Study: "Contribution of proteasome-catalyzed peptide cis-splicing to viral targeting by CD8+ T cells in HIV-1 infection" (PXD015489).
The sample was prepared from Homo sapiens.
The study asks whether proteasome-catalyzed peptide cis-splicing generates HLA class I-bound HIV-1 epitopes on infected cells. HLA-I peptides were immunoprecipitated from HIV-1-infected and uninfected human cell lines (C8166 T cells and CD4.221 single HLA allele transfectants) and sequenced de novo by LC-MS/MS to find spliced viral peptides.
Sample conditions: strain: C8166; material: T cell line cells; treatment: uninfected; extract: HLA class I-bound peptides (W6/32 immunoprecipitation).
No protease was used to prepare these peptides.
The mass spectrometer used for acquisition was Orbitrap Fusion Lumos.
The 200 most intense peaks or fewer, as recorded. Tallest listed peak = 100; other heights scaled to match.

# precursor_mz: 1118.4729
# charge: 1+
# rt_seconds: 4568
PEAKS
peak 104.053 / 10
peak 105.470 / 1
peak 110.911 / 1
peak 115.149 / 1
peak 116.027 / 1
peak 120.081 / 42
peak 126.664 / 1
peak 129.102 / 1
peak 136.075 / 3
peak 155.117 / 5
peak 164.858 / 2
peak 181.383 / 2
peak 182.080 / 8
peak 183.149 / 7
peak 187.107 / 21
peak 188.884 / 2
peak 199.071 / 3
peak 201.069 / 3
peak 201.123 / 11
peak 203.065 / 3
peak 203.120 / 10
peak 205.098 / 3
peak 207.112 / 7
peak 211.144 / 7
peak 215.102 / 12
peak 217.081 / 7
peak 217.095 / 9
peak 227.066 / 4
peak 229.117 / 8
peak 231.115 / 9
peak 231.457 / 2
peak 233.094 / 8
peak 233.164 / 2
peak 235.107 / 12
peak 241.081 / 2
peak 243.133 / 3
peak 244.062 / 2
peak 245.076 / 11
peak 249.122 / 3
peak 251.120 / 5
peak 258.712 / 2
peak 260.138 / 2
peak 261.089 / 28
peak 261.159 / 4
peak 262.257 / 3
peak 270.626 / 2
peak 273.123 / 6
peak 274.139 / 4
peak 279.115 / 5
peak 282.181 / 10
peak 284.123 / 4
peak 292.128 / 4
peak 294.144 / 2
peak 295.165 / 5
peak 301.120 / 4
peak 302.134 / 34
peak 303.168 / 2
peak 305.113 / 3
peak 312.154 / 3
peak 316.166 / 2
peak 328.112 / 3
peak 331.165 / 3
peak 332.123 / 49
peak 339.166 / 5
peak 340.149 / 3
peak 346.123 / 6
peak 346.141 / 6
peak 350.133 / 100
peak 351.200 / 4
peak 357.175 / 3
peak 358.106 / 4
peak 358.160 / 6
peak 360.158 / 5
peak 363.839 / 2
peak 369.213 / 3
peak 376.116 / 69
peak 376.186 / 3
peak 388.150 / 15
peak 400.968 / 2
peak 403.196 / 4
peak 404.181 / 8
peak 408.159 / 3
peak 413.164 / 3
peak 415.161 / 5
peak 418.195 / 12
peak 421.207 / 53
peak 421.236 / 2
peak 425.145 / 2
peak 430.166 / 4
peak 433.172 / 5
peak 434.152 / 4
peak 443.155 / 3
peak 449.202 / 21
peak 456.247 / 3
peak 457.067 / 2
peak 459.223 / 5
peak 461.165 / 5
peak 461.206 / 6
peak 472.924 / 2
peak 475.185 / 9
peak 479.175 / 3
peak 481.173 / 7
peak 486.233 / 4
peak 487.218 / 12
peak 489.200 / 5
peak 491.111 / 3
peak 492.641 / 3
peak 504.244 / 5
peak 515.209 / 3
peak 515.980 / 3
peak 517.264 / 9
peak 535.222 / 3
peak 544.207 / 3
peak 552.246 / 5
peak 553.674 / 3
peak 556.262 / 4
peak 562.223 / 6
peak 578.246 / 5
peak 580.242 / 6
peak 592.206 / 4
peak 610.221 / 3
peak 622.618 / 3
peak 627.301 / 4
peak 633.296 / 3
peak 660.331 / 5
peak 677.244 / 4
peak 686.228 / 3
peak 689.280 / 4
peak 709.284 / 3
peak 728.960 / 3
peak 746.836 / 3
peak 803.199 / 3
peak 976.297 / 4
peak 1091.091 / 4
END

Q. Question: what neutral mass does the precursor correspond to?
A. The m/z less the proton mass (1.00728), all multiplied by 1, is 1117.466 Da.

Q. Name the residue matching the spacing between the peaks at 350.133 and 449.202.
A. The interval measures 99.069 and matches valine (V), residue mass 99.068.

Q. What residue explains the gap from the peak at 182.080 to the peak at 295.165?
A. The observed gap, 113.085, agrees with the residue mass of leucine or isoleucine (L/I), 113.084.

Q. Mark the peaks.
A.
104.053 → Imm-M
120.081 → Imm-F
136.075 → Imm-Y
182.080 → y1
207.112 → a2
235.107 → b2
284.123 → int(SDV-18)
295.165 → y2
302.134 → int(SDV)
340.149 → int(EDL-18)
346.141 → int(DVM)
350.133 → b3
358.106 → int(MED-18)
358.160 → int(EDL)
360.158 → int(VME)
376.116 → int(MED)
421.207 → a4
433.172 → int(SDVM)
449.202 → b4
475.185 → int(DVME)
489.200 → int(MEDL)
552.246 → a5
580.242 → b5
709.284 → b6

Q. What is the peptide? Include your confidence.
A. FSDVMEDLY [0.99]

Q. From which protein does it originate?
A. Ribonucleoside-diphosphate reductase large subunit (RRM1, P23921), residues 94 to 102.